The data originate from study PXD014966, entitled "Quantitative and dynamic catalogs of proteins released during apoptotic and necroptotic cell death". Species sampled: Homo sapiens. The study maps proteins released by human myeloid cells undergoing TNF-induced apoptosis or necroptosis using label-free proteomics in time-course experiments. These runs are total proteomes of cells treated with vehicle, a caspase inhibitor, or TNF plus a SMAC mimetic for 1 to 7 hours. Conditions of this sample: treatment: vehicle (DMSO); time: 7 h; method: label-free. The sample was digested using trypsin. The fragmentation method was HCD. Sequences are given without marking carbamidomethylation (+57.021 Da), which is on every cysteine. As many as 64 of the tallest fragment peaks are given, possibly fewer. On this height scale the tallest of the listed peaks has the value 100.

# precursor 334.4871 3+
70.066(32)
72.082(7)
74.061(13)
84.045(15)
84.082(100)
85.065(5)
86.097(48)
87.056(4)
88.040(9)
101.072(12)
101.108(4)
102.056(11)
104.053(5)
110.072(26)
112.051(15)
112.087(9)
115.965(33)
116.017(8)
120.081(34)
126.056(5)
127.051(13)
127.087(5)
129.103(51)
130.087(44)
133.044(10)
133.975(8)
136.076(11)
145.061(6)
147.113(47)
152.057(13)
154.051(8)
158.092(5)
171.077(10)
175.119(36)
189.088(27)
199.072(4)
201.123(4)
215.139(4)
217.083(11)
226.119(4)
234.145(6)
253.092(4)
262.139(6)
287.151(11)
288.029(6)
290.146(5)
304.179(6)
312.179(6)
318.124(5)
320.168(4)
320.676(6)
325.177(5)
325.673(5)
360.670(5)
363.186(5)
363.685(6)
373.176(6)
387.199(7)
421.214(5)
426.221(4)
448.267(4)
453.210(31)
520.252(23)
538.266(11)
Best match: CSNHLQDK
Est. probability: 0.90
Other contenders: n/a
Modifications: only the fixed ones
Elemental formula: C39H64N14O15S
Monoisotopic mass: 1000.4396 Da
Error: -0.2 ppm
Intensity explained: 45%
Cleavages seen: 4 of 7
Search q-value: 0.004
From protein: SAP30-binding protein (SAP30BP, Q9UHR5)
Precursor neutral mass: 1000.439 Da
Order taken from the database: S2-N3, H4-Q6
Assignments:
84.08: immonium K-NH3
129.10: y1-H2O
86.10: immonium L/I
147.11: y1
130.09: y1-NH3
110.07: immonium H
84.05: immonium Q-NH3
74.06: y1²⁺
101.07: immonium Q
133.04: a1
88.04: immonium D
373.18: y3-NH3
262.14: y2
320.68: y5²⁺
421.21: y7²⁺
87.06: immonium N
101.11: immonium K